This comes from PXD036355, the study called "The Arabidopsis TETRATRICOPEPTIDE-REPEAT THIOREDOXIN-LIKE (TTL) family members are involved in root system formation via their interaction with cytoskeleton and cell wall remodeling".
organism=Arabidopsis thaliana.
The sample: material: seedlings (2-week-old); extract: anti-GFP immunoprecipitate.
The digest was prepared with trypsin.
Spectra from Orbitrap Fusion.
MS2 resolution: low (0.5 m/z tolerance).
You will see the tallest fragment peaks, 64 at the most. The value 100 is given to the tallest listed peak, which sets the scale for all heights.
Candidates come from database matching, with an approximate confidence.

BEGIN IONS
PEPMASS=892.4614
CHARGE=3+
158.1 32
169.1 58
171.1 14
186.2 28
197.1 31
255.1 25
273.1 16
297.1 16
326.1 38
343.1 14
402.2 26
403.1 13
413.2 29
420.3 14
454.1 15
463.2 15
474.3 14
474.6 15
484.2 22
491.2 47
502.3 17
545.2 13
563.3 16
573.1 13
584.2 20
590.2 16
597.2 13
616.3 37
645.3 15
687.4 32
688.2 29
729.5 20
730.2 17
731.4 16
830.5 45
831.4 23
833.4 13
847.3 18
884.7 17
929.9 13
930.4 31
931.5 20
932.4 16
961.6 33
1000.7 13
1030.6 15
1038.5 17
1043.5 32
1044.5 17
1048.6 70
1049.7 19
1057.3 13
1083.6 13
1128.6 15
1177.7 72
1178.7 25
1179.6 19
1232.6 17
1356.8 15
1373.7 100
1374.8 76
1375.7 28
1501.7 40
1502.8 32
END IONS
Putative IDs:
  (cam)-GASFAVEGATLLGAPVESMTLNQQVK 0.60
Fragment ions: 1373.7: y12, 1374.8: y12+i, 1177.7: y10, 1048.6: y9, 491.2: b5, 830.5: y7, 1501.7: y14, 616.3: y5, 961.6: y8, 158.1: a2, 1043.5: y20²⁺ or b11-H2O, 687.4: y12²⁺, 1502.8: y14+i, 930.4: b10-H2O, 186.2: b2, 402.2: b4-H2O, 1178.7: y10+i, 255.1: b3-H2O, 831.4: y7+i, 931.5: b10-H2O+i, 729.5: y6, 1049.7: y9+i, 847.3: b9, 502.3: y4, 273.1: b3, 590.2: b6, 1030.6: b21²⁺ or y9-H2O, 1128.6: y22²⁺, 420.3: b4